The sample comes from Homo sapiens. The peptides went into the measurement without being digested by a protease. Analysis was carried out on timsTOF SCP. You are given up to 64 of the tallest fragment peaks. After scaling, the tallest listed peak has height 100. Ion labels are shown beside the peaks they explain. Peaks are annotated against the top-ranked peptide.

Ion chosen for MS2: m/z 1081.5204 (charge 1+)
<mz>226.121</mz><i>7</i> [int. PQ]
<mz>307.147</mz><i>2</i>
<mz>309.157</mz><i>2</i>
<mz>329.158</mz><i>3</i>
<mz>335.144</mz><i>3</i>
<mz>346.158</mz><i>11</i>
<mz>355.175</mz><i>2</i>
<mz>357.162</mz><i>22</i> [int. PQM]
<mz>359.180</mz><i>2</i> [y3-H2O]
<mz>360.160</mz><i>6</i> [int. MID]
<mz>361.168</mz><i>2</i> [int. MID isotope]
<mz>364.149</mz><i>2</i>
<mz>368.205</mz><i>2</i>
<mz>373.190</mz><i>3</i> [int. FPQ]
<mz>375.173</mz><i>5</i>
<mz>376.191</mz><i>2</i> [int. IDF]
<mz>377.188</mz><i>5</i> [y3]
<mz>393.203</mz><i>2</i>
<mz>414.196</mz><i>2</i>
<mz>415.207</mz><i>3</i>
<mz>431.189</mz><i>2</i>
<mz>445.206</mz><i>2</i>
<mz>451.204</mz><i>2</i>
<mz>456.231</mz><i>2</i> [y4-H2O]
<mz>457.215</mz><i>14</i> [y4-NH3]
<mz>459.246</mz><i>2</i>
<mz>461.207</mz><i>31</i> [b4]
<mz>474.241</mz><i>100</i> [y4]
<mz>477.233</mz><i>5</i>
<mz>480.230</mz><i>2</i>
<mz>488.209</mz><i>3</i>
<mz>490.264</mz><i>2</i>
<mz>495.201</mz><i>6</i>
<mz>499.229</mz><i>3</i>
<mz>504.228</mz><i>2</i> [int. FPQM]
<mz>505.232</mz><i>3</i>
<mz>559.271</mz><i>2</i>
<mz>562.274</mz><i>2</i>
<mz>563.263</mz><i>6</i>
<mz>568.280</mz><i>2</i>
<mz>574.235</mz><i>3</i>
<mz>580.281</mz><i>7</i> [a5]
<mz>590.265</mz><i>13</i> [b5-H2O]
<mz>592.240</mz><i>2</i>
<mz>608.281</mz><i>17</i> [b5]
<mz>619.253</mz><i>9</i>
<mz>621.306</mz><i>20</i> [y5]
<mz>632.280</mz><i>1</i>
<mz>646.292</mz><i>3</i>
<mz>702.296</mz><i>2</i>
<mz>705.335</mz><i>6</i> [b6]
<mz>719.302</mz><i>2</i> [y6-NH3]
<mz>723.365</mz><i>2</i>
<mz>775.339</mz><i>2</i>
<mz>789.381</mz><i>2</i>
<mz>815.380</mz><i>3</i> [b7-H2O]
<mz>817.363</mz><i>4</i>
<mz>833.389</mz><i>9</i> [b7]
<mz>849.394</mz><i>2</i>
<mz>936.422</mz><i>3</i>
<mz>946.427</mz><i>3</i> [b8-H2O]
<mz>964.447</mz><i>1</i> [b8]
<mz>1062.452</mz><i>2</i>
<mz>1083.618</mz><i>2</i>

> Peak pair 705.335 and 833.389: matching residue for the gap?
The residue matching the gap of 128.054 is glutamine (Q), residue mass 128.059.

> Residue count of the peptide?
9 residues.

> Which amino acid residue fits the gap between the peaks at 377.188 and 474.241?
gap=97.053; residue=proline (P); residue mass=97.053

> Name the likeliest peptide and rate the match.
TMIDFPQMV, 0.99

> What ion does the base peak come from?
m/z 474.241 is labelled y4, which refers to the last 4 residues (PQMV), charge 1+.

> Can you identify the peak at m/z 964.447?
What appears at m/z 964.447 is b8, namely the first 8 residues (TMIDFPQM), charge 1+.